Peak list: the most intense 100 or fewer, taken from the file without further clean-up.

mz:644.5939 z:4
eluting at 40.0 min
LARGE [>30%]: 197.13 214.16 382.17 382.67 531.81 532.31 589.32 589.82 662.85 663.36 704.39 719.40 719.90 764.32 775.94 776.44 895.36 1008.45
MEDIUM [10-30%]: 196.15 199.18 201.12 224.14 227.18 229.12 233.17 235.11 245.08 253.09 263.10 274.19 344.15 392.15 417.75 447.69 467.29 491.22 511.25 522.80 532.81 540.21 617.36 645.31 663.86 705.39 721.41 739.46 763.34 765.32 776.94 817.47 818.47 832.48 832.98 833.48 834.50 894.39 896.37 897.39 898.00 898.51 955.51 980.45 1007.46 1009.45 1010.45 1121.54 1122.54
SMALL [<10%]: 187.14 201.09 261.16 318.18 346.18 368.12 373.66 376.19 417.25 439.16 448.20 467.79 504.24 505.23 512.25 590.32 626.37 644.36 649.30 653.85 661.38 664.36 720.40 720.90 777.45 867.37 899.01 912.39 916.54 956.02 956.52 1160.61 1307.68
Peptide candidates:
* QLTADHDMLLIFDEVISGFRVR - 99%
PTMs: none
Theoretical neutral mass: 2574.3264 Da
Share of listed intensity explained: 89%
Backbone bonds with an ion: 12 of 21
Taxon: Nitrospira moscoviensis
Peak identities: y2 (274.19), y6 (721.41), y7 (834.50), y7++ (417.75), y8++ (467.29), y9++ (531.81), y10++ (589.32), y11++ (662.85), y12++ (719.40), y13++ (775.94), y14++ (832.48), y15++ (898.00), y16++ (955.51), b8 (912.39), y5-NH3 (617.36), y6-NH3 (704.39), y7-NH3 (817.47), y8-NH3 (916.54), y9-H2O++ (522.80), y10-NH3 (1160.61), y11-NH3 (1307.68), y11-H2O++ (653.85), b2-H2O (224.14), b5-H2O (511.25), b6-NH3 (649.30), b7-H2O (763.34), b7-NH3 (764.32), b7-H2O++ (382.17), b8-H2O (894.39), b8-NH3 (895.36), b8-H2O++ (447.69), b9-H2O (1007.46), b9-NH3 (1008.45), b9-H2O++ (504.24), b10-NH3 (1121.54), a2 (214.16), internal-LL-CO (199.18), internal-IS (201.12), internal-LL (227.18), internal-EV (229.12), internal-IF-CO (233.17), internal-FD-CO (235.11), internal-DE (245.08), internal-DH (253.09), internal-IF (261.16), internal-FD (263.10), internal-DEV (344.15), internal-DHD (368.12), internal-IFD (376.19), internal-FDE (392.15), internal-ADHD (439.16), internal-IFDE (505.23), b7-H2O++ isotope (382.67), b8-H2O++ isotope (448.20), y8++ isotope (467.79), y9++ isotope (532.31), y9++ 2nd isotope (532.81), y10++ isotope (589.82), y10++ 2nd isotope (590.32), y11++ isotope (663.36), y11++ 2nd isotope (663.86), y11++ 3rd isotope (664.36), y6-NH3 isotope (705.39), y12++ isotope (719.90), y12++ 2nd isotope (720.40), y12++ 3rd isotope (720.90), b7-NH3 isotope (765.32), y13++ isotope (776.44), y13++ 2nd isotope (776.94), y13++ 3rd isotope (777.45), y7-NH3 isotope (818.47), y14++ isotope (832.98), y14++ 2nd isotope (833.48), b8-NH3 isotope (896.37), y15++ isotope (898.51), y15++ 2nd isotope (899.01), y16++ isotope (956.02), y16++ 2nd isotope (956.52), b9-NH3 isotope (1009.45), b9-NH3 2nd isotope (1010.45), b10-NH3 isotope (1122.54)

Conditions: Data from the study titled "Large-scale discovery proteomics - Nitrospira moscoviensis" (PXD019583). Species: Nitrospira moscoviensis. Recorded for this sample: strain: M-1; genome: NZ_CP011801.1; material: cells; medium: NOB mineral salts medium with nitrite; setting: membrane bioreactor, steady state; extract: membrane protein fraction (DDM solubilised). The proteins had been digested by trypsin. Measured on Q Exactive.